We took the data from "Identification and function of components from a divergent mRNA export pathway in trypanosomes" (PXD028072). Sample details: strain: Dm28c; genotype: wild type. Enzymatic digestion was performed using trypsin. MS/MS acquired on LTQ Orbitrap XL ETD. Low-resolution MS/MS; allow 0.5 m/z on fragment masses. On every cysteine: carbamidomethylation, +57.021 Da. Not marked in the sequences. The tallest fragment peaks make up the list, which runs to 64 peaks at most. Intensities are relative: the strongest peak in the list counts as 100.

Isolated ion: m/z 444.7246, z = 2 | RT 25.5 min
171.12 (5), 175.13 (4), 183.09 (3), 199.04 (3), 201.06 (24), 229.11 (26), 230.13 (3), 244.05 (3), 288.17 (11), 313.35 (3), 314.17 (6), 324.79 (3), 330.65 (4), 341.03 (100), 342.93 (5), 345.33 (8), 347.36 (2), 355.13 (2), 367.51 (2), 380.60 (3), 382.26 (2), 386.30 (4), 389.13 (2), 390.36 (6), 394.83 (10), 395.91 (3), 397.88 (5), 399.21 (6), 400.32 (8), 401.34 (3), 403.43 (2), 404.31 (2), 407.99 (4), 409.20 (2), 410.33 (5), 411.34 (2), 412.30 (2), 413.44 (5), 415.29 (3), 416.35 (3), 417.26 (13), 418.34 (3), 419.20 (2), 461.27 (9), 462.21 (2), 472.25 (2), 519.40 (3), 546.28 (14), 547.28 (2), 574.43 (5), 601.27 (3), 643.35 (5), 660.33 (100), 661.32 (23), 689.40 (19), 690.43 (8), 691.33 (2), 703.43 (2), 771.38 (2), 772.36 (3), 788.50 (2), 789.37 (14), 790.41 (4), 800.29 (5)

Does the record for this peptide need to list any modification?
None to report.

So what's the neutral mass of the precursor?
Subtract 1.00728 from the m/z and multiply the result by 2: 887.435 Da.

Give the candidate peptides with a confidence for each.
VENEELR (99%)

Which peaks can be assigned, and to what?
{"660.33": "y5", "229.11": "b2", "201.06": "a2", "661.32": "y5 isotope", "546.28": "y4", "789.37": "y6", "417.26": "y3", "288.17": "y2", "400.32": "y3-NH3", "399.21": "y3-H2O", "643.35": "y5-NH3", "790.41": "y6 isotope", "175.13": "y1", "418.34": "y3 isotope", "601.27": "b5", "772.36": "y6-NH3", "401.34": "y3-NH3 isotope", "771.38": "y6-H2O", "547.28": "y4 isotope", "472.25": "b4"}

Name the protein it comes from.
Uncharacterized protein (TCDM_10926, V5B1Q0), residues 165 to 171.

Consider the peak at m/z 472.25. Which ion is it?
The peak at m/z 472.25 is b4: the first 4 residues (VENE), charge 1+.